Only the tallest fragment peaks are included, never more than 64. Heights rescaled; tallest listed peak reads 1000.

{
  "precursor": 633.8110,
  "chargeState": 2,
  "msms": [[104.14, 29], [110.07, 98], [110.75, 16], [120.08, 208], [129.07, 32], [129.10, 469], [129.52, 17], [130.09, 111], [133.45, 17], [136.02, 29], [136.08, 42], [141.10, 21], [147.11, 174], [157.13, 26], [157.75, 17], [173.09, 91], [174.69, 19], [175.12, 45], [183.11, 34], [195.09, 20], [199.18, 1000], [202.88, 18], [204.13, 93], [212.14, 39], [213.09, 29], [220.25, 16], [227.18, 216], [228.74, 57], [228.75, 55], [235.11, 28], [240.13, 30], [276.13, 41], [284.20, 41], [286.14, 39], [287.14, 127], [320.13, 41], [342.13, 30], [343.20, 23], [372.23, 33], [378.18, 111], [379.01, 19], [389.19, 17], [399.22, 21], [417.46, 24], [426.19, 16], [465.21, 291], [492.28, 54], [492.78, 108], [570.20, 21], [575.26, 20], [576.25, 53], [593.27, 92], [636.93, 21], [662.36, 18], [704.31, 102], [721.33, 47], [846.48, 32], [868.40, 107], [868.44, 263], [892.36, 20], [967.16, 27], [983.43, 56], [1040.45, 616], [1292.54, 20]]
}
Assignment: LLGDFQQSC[Propionamide]GK - 0.90
Chemical formula: C54H87N15O18S; Error: +0.0 ppm; Intensity explained: 70%; Protein match: Guanine nucleotide-binding protein-like 3 (Gnl3, Q8CI11); Taxon: Mus musculus
Assignments:
120.08,imm. F
129.10,y1-H2O
130.09,y1-NH3
147.11,y1
199.18,a2
204.13,y2
227.18,b2
276.13,internal-FQ
284.20,b3
286.14,internal-LGD
320.13,internal-GDF
378.18,y3
399.22,b4
426.19,y7-NH3^2
465.21,y4
575.26,y5-H2O
576.25,y5-NH3
593.27,y5
704.31,y6-NH3
721.33,y6
868.40,y7
983.43,y8
1040.45,y9

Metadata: The sample was obtained from Mus musculus. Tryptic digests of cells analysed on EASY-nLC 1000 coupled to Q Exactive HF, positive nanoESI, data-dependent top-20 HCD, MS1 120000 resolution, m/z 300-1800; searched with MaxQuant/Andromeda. Peptides were produced with trypsin as the protease. Spectra from Q Exactive HF. Where isotope peaks gave a fragment's charge, it was converted to its singly charged m/z.